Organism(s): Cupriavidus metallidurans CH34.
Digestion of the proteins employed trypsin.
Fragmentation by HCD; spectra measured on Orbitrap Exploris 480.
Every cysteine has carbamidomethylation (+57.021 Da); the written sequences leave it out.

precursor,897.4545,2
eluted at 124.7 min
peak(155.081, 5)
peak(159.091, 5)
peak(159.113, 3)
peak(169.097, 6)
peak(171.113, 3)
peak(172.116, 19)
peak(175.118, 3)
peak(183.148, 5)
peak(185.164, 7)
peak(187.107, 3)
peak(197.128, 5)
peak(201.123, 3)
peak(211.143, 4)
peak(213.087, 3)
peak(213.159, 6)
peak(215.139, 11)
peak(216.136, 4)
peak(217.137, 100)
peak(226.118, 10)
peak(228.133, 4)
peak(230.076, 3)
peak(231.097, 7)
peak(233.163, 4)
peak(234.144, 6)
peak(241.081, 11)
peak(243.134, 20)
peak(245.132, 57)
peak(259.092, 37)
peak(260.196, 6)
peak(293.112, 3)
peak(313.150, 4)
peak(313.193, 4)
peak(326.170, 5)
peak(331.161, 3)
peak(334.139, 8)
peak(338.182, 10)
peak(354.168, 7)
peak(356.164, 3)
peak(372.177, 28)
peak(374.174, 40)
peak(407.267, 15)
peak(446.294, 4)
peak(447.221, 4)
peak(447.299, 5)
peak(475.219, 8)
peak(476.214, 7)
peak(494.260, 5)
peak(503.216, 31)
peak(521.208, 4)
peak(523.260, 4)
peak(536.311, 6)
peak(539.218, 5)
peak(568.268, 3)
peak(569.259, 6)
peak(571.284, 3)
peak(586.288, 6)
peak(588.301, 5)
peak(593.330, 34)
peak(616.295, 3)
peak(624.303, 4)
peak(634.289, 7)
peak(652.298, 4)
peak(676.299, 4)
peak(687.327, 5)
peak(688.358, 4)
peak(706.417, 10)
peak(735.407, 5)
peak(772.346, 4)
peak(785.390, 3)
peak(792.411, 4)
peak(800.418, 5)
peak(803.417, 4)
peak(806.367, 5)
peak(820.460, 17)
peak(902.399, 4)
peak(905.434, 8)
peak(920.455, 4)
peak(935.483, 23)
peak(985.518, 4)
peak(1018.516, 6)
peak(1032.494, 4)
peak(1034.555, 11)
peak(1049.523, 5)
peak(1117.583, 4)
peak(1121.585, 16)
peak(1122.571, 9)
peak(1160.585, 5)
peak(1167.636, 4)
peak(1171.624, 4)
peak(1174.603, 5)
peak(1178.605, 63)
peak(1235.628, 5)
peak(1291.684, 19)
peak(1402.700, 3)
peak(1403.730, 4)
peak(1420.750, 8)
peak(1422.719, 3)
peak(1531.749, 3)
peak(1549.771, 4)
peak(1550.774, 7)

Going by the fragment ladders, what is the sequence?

Since the precursor at m/z 897.4545 has charge 2+, its neutral mass is 1792.894 Da.

y fragments, read from the C-terminus, starting with one water and one proton (19.018):
y2 260.196: +241.178 = a gap consistent with K + L/I
y3 407.267: +147.071 = F
y4 536.311: +129.044 = E
y5 593.330: +57.019 = G
y6 706.417: +113.087 = L/I
y7 820.460: +114.043 = N
y8 935.483: +115.023 = D
y9 1034.555: +99.072 = V
y10 1121.585: +87.030 = S
y11 1178.605: +57.020 = G
y12 1291.684: +113.079 = L/I
y14 1549.771: +258.087 = a gap consistent with E + E
Delta mass, final y ion to intact peptide (MH+): 244.13 = a gap consistent with F + P, or L/I + M

b ladder, read from the N-terminal end, beginning with a proton (1.007):
b2 245.132: +244.125 = a gap consistent with F + P, or L/I + M
b3 374.174: +129.042 = E
b4 503.216: +129.042 = E
b5 616.295: +113.079 = L/I

These steps get as far as <gap 244.125>EELGSVDNLGEF<gap 241.178>, leaving the gaps open. L stands for leucine or isoleucine, which have the same mass.

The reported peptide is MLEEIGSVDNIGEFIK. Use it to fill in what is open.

244.125: ML, 244.125 by calculation
241.178: IK, 241.179 by calculation
The peptide's calculated mass is 1792.892 Da.

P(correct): 99%
Marked peaks:
- internal SV-CO, 159.113
- internal SV-H2O, 169.097
- internal IG, 171.113
- internal SV, 187.107
- internal LE-CO, 215.139
- a(2), 217.137
- internal NI, 228.133
- internal DN, 230.076
- internal EE-CO, 231.097
- internal EE-H2O, 241.081
- internal LE, 243.134
- b(2), 245.132
- internal EE, 259.092
- y(2), 260.196
- internal GEF, 334.139
- internal LEE-H2O, 354.168
- b(3)-H2O, 356.164
- internal LEE, 372.177
- b(3), 374.174
- y(3), 407.267
- internal IGEF, 447.221
- a(4), 475.219
- b(4), 503.216
- y(4), 536.311
- y(5), 593.330
- b(5), 616.295
- y(6), 706.417
- y(7)-NH3, 803.417
- y(7), 820.460
- y(8), 935.483
- y(9), 1034.555
- y(10), 1121.585
- y(11)-H2O, 1160.585
- y(11), 1178.605
- y(12), 1291.684
- y(13)-H2O, 1402.700
- y(13)-NH3, 1403.730
- y(13), 1420.750
- y(14)-H2O, 1531.749
- y(14), 1549.771
- y(14) isotope, 1550.774
Probable second peptide in the scan: SKDPSQYVIVGPALSVEQNALM(ox)LSK, 3+, precursor 897.47. Ions: b(2) 216.136, y(2) 234.144, b(3) 331.161, y(4) 494.260, b(7) 806.367, b(8) 905.434, b(9) 1018.516, y(9) 1049.523, b(10) 1117.583, b(11) 1174.603, y(11) 1235.628